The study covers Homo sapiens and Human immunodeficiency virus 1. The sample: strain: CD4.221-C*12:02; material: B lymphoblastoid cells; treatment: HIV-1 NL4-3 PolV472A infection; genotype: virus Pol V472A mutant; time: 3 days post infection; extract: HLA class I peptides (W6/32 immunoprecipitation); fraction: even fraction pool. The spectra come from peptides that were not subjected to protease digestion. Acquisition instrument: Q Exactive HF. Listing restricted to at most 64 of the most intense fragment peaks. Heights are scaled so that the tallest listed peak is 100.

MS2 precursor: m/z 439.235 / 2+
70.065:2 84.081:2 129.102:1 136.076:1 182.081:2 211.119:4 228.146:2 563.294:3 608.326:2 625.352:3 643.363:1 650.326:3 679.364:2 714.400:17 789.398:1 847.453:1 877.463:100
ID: ARSPGRAY (99%)
Modified residues: none | Calculated monoisotopic mass: 876.4566 Da | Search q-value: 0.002 | Order taken from the database: A1-R2, P4-R6
Annotation: 70.065 imm(P) | 136.076 imm(Y) | 182.081 y1 | 211.119 b2-NH3 | 228.146 b2 | 563.294 y5 | 608.326 b6-NH3 | 625.352 b6 | 650.326 y6 | 679.364 b7-NH3 | 789.398 y7-NH3 | 877.463 precursor